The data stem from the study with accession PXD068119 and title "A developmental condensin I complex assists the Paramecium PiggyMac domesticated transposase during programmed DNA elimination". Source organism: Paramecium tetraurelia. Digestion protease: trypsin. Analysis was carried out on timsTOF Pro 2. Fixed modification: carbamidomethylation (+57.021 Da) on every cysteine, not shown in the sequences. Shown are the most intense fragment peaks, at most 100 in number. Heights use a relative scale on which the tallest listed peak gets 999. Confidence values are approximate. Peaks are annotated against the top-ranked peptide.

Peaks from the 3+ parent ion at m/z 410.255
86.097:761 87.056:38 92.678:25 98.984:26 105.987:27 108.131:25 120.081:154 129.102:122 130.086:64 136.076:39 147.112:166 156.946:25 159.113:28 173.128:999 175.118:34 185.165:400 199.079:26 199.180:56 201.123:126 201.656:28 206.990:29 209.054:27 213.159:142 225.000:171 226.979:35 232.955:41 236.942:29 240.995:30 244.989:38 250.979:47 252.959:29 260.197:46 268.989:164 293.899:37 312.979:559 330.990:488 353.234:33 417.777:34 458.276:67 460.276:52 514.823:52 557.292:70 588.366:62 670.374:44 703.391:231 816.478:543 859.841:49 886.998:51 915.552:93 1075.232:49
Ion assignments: y1 +K = 147.11; y2 +I = 260.20; y4 +EA = 460.28; y5 +K = 588.37; y6 +D = 703.39; y7 +L = 816.48; y8 +V = 915.55; y8++ = 458.28; y9++ +I = 514.82; b2 +SL = 201.12; y1-H2O = 129.10; y1-NH3 = 130.09; a2 = 173.13; int IV-CO = 185.17; int IV = 213.16; L/I immonium = 86.10
Sequences that fit:
1. SLIVLDKEAIK, probability 99%
PTMs: none | Calculated monoisotopic mass: 1227.7438 Da | Share of listed intensity explained: 60% | Bonds covered: 8 of 10 | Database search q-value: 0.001 | From protein: Uncharacterized protein (GSPATT00013286001, A0D453) | Location: 261-271 | Measured neutral mass: 1227.743 Da | Order not fixed by the main ion series: S1-L2, E8-A9